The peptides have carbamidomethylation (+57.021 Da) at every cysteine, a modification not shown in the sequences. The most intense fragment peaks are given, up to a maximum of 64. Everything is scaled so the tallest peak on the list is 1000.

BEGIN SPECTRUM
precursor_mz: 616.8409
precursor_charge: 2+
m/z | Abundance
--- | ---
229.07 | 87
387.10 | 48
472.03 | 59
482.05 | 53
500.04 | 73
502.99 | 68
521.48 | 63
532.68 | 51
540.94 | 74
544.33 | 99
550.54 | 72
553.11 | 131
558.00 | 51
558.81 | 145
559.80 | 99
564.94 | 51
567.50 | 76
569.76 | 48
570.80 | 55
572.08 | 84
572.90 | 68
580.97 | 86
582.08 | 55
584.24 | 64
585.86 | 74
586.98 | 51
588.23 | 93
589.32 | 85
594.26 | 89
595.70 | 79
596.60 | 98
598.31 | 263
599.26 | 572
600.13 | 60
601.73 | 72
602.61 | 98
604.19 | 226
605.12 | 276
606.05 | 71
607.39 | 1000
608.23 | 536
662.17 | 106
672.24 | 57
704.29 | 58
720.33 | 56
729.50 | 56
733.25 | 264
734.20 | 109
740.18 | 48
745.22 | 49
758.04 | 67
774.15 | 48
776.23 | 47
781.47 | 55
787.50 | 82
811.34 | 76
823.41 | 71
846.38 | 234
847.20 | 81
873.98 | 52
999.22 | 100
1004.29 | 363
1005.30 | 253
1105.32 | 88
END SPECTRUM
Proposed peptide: VEGTLADSLISK
Certainty: confident
Alternatives: n/a
Modified residues: none | Chemical formula: C53H93N13O20 | Precursor error: +1.0 ppm | Intensity explained: 38% | Bond coverage: 5 of 11 | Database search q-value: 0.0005 | Organism: Ceratopteris richardii
Peak identities: 662.17 y6; 733.25 y7; 846.38 y8; 1004.29 y10; 229.07 b2; 387.10 b4; 500.04 b5; 999.22 b10; 482.05 b5-H2O; 553.11 b6-H2O; 472.03 a5; 745.22 a8; 607.39 prec-H2O 2+; 734.20 y7 iso1; 847.20 y8 iso1; 1005.30 y10 iso1

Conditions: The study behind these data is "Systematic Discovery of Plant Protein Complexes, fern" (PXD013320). Sample from Ceratopteris richardii. Experimental condition: run type: fraction series; material: frond extract; extract: native extract, size exclusion chromatography. Protease: trypsin. Note that the instrument was Orbitrap Fusion. Expect fragment mass errors of up to 0.5 m/z.